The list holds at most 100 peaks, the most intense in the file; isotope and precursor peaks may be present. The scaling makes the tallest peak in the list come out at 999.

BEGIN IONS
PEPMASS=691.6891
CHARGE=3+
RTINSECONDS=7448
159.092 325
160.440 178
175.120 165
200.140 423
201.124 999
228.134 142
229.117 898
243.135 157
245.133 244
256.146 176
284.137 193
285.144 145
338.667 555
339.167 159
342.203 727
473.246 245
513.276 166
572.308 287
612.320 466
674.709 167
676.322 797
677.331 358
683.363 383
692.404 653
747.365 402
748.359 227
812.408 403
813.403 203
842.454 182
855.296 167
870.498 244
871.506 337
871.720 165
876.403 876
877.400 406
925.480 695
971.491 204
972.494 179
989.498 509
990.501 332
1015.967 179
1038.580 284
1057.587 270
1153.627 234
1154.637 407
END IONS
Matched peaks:
mz,ion
175.120,y1
676.322,y5
338.667,y5^2
747.365,y6
876.403,y7
989.498,y8
229.117,b2
342.203,b3
473.246,b4
572.308,b5
842.454,b8
971.491,b9
683.363,y6-CH4SO
812.408,y7-CH4SO
1038.580,y9-CH4SO
201.124,a2
243.135,int EI
245.133,int LM
159.092,imm(W)
339.167,y5^2 13C
677.331,y5 13C
877.400,y7 13C
972.494,b9 13C
990.501,y8 13C
Sequence: DILMVVGNEIIEAPM[+15.9949]AWR (99%)
Modified residues: oxidation on M15
Molecular formula: C92H149N23O27S2
Calculated monoisotopic mass: 2072.0435 Da
Share of listed intensity explained: 63%
Cleavages seen: 11 of 17
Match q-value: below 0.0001
Protein: Glycine amidinotransferase, mitochondrial (Gatm, Q9D964)
Stretches of unproven order: D1-I2, V6-N8, P14-W17

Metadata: Sample source (organism): Mus musculus. The peptides result from digestion with trypsin. Note that the data were acquired on Orbitrap Exploris 480 with HCD fragmentation.